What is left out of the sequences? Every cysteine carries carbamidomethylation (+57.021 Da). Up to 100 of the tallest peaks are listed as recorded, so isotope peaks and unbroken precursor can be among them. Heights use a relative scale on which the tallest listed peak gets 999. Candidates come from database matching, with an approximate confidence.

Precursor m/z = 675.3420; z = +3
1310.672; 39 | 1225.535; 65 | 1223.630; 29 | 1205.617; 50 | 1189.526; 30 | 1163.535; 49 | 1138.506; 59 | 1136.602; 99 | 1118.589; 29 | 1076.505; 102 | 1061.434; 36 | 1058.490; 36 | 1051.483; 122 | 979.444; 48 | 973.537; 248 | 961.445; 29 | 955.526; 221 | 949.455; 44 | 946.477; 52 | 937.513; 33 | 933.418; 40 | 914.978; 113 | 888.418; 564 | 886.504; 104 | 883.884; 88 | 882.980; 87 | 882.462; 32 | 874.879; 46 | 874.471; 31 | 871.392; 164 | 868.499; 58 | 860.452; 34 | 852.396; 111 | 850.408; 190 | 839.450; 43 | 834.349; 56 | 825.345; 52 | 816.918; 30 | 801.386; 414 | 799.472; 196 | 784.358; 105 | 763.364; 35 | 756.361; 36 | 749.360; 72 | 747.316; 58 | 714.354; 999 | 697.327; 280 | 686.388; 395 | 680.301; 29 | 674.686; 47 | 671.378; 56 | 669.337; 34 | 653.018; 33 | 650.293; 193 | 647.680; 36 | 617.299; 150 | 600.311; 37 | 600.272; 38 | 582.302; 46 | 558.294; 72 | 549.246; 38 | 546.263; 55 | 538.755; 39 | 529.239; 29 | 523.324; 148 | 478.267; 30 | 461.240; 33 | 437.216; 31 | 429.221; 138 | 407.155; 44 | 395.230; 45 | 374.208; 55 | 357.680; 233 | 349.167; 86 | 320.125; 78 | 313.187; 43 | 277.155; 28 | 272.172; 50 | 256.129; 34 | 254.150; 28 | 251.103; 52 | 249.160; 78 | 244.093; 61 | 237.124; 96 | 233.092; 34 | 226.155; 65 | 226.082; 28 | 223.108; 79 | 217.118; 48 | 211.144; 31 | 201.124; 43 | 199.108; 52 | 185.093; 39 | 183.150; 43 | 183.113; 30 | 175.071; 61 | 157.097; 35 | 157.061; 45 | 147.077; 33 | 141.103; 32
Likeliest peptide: KPSPIYISSYSSPAREQN
Confidence: confident
Mass error: +1.5 ppm
Cleavages seen: 13 of 17
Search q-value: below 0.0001
Measured neutral mass: 2023.004 Da
Order not shown by the fragments: K1-P2, P4-I5, R15-Q17
Marked peaks: 546.263 is y4 | 617.299 is y5 | 714.354 is y6 | 357.680 is y6 2+ | 801.386 is y7 | 888.418 is y8 | 1051.483 is y9 | 1138.506 is y10 | 1225.535 is y11 | 226.155 is b2 | 313.187 is b3 | 157.097 is b3 2+ | 523.324 is b5 | 686.388 is b6 | 799.472 is b7 | 886.504 is b8 | 973.537 is b9 | 1136.602 is b10 | 1223.630 is b11 | 1310.672 is b12 | 946.477 is b17 2+ | 244.093 is y2-NH3 | 529.239 is y4-NH3 | 600.272 is y5-NH3 | 697.327 is y6-NH3 | 349.167 is y6-NH3 2+ | 784.358 is y7-NH3 | 871.392 is y8-NH3 | 868.499 is b8-H2O | 955.526 is b9-H2O | 478.267 is b9-H2O 2+ | 1118.589 is b10-H2O | 1205.617 is b11-H2O | 669.337 is precursor-H2O 3+ | 147.077 is internal SS-CO | 157.061 is internal SS-H2O | 175.071 is internal SS | 183.113 is internal IS-H2O | 183.150 is internal PI-CO | 185.093 is internal PS | 201.124 is internal IS | 211.144 is internal PI | 223.108 is internal SY-CO | 233.092 is internal SY-H2O | 249.160 is internal IY-CO | 251.103 is internal SY | 256.129 is internal SPA | 277.155 is internal IY | 374.208 is internal PIY | 395.230 is internal PSPI | 461.240 is internal SPIY | 558.294 is internal PSPIY | 582.302 is internal PAREQ | 671.378 is internal PSPIYI

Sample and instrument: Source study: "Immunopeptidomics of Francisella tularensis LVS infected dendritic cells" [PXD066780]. MHC-II (I-Ab) complexes were immunoprecipitated with Y-3P antibody, acid-eluted and cleaned by SCX and C18 solid-phase extraction. Bacterial pellets were lysed in SDC and digested with Lys-C/trypsin. Nano-LC C18 reversed phase with positive-mode HCD DDA on a Q Exactive. The analysis was done without digesting the sample with a protease. Measurements were performed with Q Exactive as the instrument.